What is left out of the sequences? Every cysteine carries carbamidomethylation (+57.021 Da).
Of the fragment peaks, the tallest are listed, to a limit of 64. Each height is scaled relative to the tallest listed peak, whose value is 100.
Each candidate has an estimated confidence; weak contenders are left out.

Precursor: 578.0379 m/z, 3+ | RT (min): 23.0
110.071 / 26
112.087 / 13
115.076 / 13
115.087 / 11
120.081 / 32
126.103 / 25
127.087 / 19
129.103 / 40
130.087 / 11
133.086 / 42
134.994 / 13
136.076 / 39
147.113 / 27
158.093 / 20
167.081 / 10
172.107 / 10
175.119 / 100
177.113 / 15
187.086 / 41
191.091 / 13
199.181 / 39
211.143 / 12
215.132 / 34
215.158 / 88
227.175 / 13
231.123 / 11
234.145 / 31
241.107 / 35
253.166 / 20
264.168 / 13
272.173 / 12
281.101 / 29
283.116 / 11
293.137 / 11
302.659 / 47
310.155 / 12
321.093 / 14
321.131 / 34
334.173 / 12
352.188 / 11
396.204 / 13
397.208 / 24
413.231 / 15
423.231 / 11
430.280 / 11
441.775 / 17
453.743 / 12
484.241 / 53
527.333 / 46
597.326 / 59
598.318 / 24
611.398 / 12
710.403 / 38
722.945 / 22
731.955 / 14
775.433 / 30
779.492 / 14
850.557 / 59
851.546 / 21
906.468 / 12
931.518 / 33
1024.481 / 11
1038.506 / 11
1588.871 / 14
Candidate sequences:
- IRELITRPLLPAALR (prob. 90%)
Modified residues: none
Molecular formula: C79H142N24O19
Calculated monoisotopic mass: 1731.0883 Da
Intensity explained: 23%
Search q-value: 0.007
Protein match: HTH La-type RNA-binding domain-containing protein (LOC100831659, I1I957)
Location: 143-157
Protein's organism: Brachypodium distachyon
Peak annotations:
imm(R-17)	112.087
b2-17(2+)	127.087
y1-17	158.093
y1	175.119
b2-17	253.166
y5(2+)	264.168
y4	430.280
b7(2+)	441.775
y5	527.333
b13(2+)	722.945
y13(2+)	731.955
b14(2+)	779.492
y8	850.557

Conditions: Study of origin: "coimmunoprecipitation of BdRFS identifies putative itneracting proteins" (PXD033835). This one is from Brachypodium distachyon. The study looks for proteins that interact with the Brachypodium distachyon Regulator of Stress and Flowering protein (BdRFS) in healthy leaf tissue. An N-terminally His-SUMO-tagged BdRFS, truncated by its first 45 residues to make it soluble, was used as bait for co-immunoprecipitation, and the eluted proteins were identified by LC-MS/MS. The sample: material: leaf; health: healthy; extract: co-immunoprecipitation eluate, in-gel trypsin digest. Protein cleavage by trypsin. Setup: Q Exactive HF, HCD.